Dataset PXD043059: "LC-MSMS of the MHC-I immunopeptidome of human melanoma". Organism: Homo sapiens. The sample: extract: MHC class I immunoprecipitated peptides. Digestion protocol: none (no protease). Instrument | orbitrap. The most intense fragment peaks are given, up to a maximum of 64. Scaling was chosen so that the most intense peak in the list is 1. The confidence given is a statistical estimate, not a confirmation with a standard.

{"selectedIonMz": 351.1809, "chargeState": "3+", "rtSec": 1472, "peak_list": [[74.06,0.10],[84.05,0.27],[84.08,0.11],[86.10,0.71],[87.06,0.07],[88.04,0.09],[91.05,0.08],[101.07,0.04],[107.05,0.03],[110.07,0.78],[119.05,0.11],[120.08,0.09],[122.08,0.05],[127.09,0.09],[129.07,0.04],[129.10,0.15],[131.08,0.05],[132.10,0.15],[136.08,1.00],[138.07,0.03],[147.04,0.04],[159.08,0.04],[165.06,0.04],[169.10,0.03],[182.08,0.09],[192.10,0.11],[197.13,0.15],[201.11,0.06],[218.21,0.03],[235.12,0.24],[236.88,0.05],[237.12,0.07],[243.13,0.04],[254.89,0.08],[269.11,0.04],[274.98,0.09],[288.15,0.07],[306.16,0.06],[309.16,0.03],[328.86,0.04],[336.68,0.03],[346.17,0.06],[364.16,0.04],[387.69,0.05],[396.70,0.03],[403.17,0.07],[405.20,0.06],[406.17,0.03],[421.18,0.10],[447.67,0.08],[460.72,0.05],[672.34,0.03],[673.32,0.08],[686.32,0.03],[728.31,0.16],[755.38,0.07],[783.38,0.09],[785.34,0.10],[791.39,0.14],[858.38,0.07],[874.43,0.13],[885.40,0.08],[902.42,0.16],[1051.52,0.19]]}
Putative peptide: HPADNRTQI - 99%
Modified residues: none
Molecular formula: C43H70N16O15
Theoretical neutral mass: 1050.5207 Da
Error: +0.2 ppm
Matched intensity: 46%
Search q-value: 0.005
Source protein: Utrophin (UTRN, P46939)
Residues: 1282-1290
Organism: Homo sapiens
Assigned peaks:
  74.06 imm T
  84.05 imm Q-NH3
  86.10 imm L/I
  87.06 imm N
  88.04 imm D
  101.07 imm Q
  110.07 imm H
  132.10 y1
  235.12 b2
  243.13 y2-NH3
  288.15 b3-H2O
  306.16 b3
  346.17 b6^2
  387.69 b7-H2O^2
  403.17 b4-H2O
  421.18 b4
  460.72 b8^2
  673.32 b6-H2O
  902.42 b8-H2O
  1051.52 prec